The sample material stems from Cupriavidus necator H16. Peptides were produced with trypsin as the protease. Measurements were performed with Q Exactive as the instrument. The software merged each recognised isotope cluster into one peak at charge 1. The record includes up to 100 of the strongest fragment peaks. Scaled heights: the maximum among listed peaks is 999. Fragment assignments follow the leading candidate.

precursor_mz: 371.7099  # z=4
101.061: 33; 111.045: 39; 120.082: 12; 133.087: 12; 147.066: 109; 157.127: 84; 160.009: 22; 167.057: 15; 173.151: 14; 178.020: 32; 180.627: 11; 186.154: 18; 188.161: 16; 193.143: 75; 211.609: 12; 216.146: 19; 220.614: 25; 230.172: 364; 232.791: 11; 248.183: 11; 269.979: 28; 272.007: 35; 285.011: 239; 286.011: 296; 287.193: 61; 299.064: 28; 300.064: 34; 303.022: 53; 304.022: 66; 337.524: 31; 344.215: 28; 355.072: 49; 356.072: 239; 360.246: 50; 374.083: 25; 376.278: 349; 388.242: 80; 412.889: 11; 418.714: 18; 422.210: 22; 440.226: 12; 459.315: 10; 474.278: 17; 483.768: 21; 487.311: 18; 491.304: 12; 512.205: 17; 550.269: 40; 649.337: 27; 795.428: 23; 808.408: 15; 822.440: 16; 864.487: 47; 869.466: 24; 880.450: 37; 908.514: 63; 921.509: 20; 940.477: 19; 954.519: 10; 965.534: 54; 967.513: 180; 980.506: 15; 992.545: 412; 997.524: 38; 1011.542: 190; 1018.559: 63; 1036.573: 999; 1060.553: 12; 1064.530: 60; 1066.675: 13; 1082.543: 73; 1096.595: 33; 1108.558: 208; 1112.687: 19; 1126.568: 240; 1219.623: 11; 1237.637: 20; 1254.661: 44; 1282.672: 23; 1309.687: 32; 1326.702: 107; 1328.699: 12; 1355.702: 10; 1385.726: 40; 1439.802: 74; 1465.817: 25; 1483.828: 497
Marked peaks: precursor at 1483.828, cleaved tag at 230.172, y1 at 376.278, b9 at 1108.558, b2 at 388.242, b1 at 287.193, a2 at 360.246, y7 at 997.524, y8 at 1096.595, y6 at 869.466, b3 at 487.311, y7-NH3 at 980.506, a3 at 459.315
Peptide call: (tmt)-GTVQAVLGDK(tmt) with a calcium ion in place of two protons (+37.947 Da); the site is not settled (very weak)
Observed mass: 1482.810 Da